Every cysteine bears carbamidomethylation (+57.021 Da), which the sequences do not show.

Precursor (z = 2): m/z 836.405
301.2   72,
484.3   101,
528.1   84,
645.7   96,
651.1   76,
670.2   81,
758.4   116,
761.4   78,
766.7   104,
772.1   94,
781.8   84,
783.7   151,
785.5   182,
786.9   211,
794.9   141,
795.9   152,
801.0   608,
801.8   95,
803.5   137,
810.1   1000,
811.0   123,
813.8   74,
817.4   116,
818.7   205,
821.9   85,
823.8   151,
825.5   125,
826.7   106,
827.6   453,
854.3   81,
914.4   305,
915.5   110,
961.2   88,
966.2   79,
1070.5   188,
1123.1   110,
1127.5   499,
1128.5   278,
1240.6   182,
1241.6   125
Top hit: ANDMLGGVEDSVSHLK, 0.99
Modified residues: none
Molecular formula: C69H114N20O26S
Explained intensity: 47%
Source protein: DUF948 domain-containing protein (B2M23_11740, A0AAC9W3E0)
Organism: Eubacterium limosum
Neutral mass: 1670.795 Da
Stretches of unproven order: N2-D3, G7-V8, S11-V12, S13-K16
Peak assignments: 484.3 is y4, 670.2 is y6, 785.5 is y7, 914.4 is y8, 1070.5 is y10, 1127.5 is y11, 1240.6 is y12, 801.0 is y15^2+, 301.2 is b3, 758.4 is b8, 528.1 is b5-NH3, 827.6 is precursor-H2O^2+, 915.5 is y8 isotope, 1128.5 is y11 isotope, 1241.6 is y12 isotope

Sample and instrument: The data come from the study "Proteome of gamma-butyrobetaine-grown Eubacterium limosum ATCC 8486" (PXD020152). The sample was sourced from Eubacterium limosum. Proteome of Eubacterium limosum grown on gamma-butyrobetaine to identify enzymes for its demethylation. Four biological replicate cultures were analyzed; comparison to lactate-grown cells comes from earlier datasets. Sample conditions: strain: ATCC 8486; genome: CP019962.1; material: cells; treatment: gamma-butyrobetaine as growth substrate; dose: 50 mM; medium: defined anaerobic low salt medium. Enzymatic digestion was performed using trypsin. The instrument was Orbitrap Fusion. MS2 resolution: low (0.5 m/z tolerance).